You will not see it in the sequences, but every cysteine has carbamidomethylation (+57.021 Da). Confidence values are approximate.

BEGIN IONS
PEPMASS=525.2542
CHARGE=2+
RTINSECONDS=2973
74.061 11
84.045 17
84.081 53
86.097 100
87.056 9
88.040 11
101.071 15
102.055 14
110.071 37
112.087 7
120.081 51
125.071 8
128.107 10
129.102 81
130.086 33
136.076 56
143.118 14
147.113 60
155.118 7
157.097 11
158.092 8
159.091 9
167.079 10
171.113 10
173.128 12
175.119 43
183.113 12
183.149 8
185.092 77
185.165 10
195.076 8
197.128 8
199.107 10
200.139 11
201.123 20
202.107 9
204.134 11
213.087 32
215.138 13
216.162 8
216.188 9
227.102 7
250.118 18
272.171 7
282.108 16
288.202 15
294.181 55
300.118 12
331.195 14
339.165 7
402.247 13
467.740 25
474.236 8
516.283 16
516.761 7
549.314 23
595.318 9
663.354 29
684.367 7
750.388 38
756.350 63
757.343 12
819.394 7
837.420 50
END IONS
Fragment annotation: y_1 at 175.119, y_2 at 288.202, y_3 at 402.247, y_4 at 549.314, y_5 at 663.354, y_6 at 750.388, y_7 at 837.420, y_8(2+) at 467.740, b_2 at 213.087, b_3 at 300.118, y_1-17 at 158.092, b_2-18 at 195.076, b_3-18 at 282.108, a_1 at 88.040, a_2 at 185.092, imm L/I at 86.097, imm N at 87.056, imm R-17 at 112.087, imm F at 120.081
Potential peptides:
1. DPSSNFNLR (99%)
Modified residues: none; Molecular formula: C44H68N14O16; Calculated mass: 1048.4938 Da; Error: +0.1 ppm; Backbone bonds with an ion: 8 of 8; Protein: Calpain-13 (Capn13, Q3UW68); Position in protein: 478-486; Taxon: Mus musculus; Observed mass: 1048.494 Da

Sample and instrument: Source species: Mus musculus. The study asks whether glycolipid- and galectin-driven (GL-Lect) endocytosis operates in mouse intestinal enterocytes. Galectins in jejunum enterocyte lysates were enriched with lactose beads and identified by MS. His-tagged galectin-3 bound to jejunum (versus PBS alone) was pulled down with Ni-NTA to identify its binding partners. Experimental condition: strain: C57BL/6; material: jejunum enterocytes. The peptides come from proteins digested with trypsin. The technique used to fragment the peptides was HCD.